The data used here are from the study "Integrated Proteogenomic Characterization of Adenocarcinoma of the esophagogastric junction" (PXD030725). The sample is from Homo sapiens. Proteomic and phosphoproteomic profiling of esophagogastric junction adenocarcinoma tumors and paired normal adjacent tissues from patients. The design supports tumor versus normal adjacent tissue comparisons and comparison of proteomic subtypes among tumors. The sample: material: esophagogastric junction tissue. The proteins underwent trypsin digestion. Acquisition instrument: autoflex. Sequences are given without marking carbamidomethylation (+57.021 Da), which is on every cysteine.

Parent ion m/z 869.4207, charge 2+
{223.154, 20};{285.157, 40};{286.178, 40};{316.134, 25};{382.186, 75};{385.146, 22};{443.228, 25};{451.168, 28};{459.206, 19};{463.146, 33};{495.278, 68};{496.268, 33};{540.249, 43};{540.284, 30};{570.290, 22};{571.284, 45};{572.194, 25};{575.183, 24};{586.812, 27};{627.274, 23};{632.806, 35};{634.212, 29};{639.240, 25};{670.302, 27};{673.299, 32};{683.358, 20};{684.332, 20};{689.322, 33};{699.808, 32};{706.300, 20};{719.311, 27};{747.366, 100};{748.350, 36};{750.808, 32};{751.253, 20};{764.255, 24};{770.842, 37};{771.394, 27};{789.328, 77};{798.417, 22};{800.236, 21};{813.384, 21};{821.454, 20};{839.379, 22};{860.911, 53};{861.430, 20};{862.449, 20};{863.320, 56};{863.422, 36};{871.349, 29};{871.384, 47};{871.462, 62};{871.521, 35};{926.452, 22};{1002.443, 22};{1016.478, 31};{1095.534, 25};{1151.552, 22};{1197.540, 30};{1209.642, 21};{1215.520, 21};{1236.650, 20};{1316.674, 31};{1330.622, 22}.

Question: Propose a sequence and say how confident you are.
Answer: LMHLTSEELNPNPDK, probability 0.99

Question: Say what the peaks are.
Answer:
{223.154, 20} [?];{285.157, 40} [?];{286.178, 40} [?];{316.134, 25} [?];{382.186, 75} [b3];{385.146, 22} [?];{443.228, 25} [?];{451.168, 28} [?];{459.206, 19} [?];{463.146, 33} [?];{495.278, 68} [b4];{496.268, 33} [?];{540.249, 43} [?];{540.284, 30} [?];{570.290, 22} [y5];{571.284, 45} [?];{572.194, 25} [?];{575.183, 24} [?];{586.812, 27} [?];{627.274, 23} [?];{632.806, 35} [?];{634.212, 29} [?];{639.240, 25} [?];{670.302, 27} [?];{673.299, 32} [?];{683.358, 20} [b6];{684.332, 20} [y6];{689.322, 33} [?];{699.808, 32} [?];{706.300, 20} [?];{719.311, 27} [?];{747.366, 100} [y13^2];{748.350, 36} [?];{750.808, 32} [?];{751.253, 20} [?];{764.255, 24} [?];{770.842, 37} [?];{771.394, 27} [?];{789.328, 77} [?];{798.417, 22} [?];{800.236, 21} [?];{813.384, 21} [?];{821.454, 20} [?];{839.379, 22} [?];{860.911, 53} [p-NH3^2];{861.430, 20} [?];{862.449, 20} [?];{863.320, 56} [?];{863.422, 36} [?];{871.349, 29} [?];{871.384, 47} [?];{871.462, 62} [?];{871.521, 35} [?];{926.452, 22} [y8];{1002.443, 22} [?];{1016.478, 31} [?];{1095.534, 25} [?];{1151.552, 22} [b10-NH3];{1197.540, 30} [?];{1209.642, 21} [?];{1215.520, 21} [?];{1236.650, 20} [?];{1316.674, 31} [?];{1330.622, 22} [?].

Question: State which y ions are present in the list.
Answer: y5, y6, y8 and y13.

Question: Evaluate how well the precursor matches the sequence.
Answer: The calculated m/z comes out at 869.4274, for an error of -7.8 ppm.

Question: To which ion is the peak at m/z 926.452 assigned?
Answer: The annotation at m/z 926.452 is y8, which stands for the last 8 residues (ELNPNPDK), charge 1+.